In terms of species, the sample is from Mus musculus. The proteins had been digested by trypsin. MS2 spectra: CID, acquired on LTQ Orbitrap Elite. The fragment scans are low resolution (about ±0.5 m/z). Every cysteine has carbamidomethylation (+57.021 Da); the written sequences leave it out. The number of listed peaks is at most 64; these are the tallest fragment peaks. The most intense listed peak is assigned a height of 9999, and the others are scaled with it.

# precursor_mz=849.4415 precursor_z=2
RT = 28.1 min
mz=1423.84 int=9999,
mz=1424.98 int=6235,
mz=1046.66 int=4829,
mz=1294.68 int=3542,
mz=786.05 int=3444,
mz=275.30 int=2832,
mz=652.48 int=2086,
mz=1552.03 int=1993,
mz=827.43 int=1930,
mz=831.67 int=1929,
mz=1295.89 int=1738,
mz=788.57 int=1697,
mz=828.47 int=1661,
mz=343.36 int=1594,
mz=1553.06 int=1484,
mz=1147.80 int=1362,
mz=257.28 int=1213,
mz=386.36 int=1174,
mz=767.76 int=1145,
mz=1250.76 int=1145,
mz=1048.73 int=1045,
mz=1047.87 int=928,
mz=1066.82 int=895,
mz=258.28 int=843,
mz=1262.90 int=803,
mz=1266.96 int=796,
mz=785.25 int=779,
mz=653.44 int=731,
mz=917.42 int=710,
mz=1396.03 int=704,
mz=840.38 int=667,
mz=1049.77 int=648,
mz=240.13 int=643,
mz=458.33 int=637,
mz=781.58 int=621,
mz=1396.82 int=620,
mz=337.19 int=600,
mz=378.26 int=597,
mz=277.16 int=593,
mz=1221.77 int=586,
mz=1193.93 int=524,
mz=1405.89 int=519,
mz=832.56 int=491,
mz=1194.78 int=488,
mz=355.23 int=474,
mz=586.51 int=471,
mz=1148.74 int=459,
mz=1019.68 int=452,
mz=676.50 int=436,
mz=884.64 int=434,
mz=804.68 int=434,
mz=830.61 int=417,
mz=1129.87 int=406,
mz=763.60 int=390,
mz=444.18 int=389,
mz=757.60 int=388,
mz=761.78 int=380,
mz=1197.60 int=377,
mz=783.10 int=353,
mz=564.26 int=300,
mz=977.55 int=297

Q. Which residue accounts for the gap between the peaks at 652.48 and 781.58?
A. gap=129.10; residue=glutamate (E); residue mass=129.04

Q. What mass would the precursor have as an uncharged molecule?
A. The calculation (m/z − 1.00728) × 2 returns 1696.868 Da.

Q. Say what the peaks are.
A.
* 257.28 = y2-H2O
* 275.30 = y2
* 386.36 = y3-H2O
* 652.48 = y5
* 653.44 = y5 isotope
* 763.60 = y6-H2O
* 781.58 = y6
* 788.57 = b7
* 1046.66 = b9
* 1048.73 = y8-H2O
* 1049.77 = y8-H2O isotope
* 1066.82 = y8
* 1147.80 = b10
* 1148.74 = b10 isotope
* 1294.68 = b11
* 1405.89 = b12-H2O
* 1423.84 = b12
* 1424.98 = b12 isotope
* 1552.03 = b13
* 1553.06 = b13 isotope

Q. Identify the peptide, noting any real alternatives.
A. TTSTLQREETFEKK 99%